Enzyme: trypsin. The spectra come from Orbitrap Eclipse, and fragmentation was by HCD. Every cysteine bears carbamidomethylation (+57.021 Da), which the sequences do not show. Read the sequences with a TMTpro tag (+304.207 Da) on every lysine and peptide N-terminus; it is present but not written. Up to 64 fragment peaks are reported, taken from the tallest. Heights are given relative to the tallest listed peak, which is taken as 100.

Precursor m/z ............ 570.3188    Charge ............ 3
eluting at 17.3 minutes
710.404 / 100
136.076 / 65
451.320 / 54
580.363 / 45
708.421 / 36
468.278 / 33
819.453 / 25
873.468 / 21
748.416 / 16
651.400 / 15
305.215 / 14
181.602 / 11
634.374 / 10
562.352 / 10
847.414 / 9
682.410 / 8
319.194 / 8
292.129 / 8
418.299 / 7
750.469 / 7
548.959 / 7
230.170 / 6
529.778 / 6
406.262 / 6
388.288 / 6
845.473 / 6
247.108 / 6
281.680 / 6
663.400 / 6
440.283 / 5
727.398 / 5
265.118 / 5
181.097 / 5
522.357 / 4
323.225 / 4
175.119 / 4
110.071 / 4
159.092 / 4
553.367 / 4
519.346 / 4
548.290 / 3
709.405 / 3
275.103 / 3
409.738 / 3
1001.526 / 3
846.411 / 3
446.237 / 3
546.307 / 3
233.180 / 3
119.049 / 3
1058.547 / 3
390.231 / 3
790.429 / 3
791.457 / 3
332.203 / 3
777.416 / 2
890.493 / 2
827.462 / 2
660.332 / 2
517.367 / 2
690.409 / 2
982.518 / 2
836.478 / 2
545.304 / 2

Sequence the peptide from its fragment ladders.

Converting the precursor at m/z 570.3188 (3+) to neutral mass gives 1707.935 Da.

From a start of water plus a proton (19.018), the y ions read from the C-terminal end:
y1 451.320: +432.302 = K(+304.21)
y2 580.363: +129.043 = E
y3 651.400: +71.037 = A
y4 708.421: +57.021 = G
y5 836.478: +128.057 = Q
Spacing between the final y ion and MH+: 872.46 = residues left unassigned

b ladder, starting at 1.007 for a proton, read from the N-terminus:
b1 468.278: +467.271 = Y with the terminal +304.21
b3 710.404: +242.126 = a mass that would fit E + L/I
b4 873.468: +163.064 = Y
b5 1001.526: +128.058 = Q
b6 1058.547: +57.021 = G
Gap between the last b ion and the whole peptide (MH+, less water): 632.38 = residues left unassigned

The steps fix Y{242.126}YQGAEK, where a mass stands for residues that they leave open.

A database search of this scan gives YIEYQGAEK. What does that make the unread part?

IE weighs 242.127, for the gap of 242.126.
Whole peptide: calculated 1707.933 Da, measured 1707.935.

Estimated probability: 0.99
Assignments: 451.32 (y1 +K), 580.36 (y2 +E), 651.40 (y3 +A), 708.42 (y4 +G), 836.48 (y5 +Q), 468.28 (b1 +Y), 710.40 (b3 +IE), 873.47 (b4 +Y), 1001.53 (b5 +Q), 1058.55 (b6 +G), 562.35 (y2-H2O), 281.68 (y2-H2O++), 634.37 (y3-NH3), 690.41 (y4-H2O), 819.45 (y5-NH3), 409.74 (y5-H2O++), 982.52 (y6-NH3), 440.28 (a1), 553.37 (a2), 682.41 (a3), 845.47 (a4), 292.13 (int(YQ)), 136.08 (immonium Y), 305.22 (cleaved tag)